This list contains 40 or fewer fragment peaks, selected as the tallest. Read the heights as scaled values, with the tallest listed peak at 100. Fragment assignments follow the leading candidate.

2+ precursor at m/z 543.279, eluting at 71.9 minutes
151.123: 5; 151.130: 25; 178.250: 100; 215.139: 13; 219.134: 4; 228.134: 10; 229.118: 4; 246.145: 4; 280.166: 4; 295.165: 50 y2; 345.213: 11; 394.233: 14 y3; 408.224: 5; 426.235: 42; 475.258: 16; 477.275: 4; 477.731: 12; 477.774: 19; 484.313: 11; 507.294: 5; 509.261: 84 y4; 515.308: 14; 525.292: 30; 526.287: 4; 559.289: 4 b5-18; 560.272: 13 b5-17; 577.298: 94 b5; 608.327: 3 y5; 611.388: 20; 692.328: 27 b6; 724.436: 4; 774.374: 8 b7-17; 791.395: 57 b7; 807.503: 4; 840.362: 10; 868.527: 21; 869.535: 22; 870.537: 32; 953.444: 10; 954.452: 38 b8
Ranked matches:
* YLSNVDVYL, 99%
Modifications: none
Chemical formula: C51H76N10O16
Calculated mass: 1084.5441 Da
From protein: NAD kinase (NADK, O95544)
Neutral mass: 1084.543 Da
Stretches of unproven order: Y1-N4

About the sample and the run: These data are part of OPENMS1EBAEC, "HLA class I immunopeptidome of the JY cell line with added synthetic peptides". The sample comes from Homo sapiens. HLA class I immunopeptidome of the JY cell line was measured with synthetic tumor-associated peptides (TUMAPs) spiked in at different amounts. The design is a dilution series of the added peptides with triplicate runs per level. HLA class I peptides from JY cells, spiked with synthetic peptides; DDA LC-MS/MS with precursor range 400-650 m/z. The samples were not digested with a protease. Fragmentation method: CID.